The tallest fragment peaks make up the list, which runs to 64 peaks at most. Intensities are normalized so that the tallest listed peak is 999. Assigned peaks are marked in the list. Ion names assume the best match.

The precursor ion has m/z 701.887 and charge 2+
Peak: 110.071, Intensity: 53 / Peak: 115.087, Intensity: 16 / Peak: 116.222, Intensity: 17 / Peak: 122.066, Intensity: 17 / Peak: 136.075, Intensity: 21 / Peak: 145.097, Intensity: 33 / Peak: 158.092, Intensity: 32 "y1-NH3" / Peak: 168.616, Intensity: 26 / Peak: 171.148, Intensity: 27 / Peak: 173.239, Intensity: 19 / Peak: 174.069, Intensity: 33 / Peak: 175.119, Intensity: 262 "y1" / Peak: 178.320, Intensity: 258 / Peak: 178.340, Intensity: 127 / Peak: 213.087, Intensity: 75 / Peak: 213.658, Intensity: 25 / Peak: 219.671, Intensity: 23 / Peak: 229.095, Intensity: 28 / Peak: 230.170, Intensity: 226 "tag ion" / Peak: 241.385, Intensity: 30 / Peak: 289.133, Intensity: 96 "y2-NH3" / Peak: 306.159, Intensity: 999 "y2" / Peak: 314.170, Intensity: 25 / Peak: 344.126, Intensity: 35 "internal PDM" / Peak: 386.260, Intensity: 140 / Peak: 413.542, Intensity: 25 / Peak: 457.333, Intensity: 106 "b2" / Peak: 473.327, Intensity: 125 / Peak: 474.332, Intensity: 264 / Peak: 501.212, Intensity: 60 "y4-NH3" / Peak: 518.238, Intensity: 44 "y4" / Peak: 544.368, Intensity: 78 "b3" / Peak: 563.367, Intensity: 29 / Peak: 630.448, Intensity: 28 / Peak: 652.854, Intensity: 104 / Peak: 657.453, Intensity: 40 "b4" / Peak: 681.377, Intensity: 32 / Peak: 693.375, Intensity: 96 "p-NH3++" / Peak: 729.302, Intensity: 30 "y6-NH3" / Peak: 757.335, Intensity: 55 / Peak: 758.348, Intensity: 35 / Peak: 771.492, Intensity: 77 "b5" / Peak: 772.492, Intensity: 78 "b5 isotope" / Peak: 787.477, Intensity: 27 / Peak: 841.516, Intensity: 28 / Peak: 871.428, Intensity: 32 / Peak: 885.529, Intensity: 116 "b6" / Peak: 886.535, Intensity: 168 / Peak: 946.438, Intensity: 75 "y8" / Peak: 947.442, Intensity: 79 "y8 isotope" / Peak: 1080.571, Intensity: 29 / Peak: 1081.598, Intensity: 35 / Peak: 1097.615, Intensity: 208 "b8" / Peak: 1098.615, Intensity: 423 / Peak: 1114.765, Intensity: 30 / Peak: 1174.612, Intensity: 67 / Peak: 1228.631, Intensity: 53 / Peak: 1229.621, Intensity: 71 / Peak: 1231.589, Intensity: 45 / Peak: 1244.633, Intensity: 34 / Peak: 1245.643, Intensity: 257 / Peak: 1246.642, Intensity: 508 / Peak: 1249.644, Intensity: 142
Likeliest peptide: VK[+229.1629]SINNPDMR - very high, 99%
Calculated mass: 1401.7601 Da
Intensity explained: 43%
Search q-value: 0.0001
Protein match: ATP-citrate synthase (ACLY, P53396)
Species: Homo sapiens
Measured neutral mass: 1401.759 Da
Order not fixed by the main ion series: V1-K2, P7-D8

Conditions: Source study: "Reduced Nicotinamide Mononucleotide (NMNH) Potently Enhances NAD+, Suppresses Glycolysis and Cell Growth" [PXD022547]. The analysed material came from Homo sapiens. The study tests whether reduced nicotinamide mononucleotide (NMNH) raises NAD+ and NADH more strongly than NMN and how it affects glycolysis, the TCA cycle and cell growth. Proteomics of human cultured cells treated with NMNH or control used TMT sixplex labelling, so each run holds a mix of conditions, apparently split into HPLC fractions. Sample details: material: cultured cells. Digestion of the proteins employed trypsin. Fragment spectra were generated by HCD and measured on Orbitrap Fusion Lumos.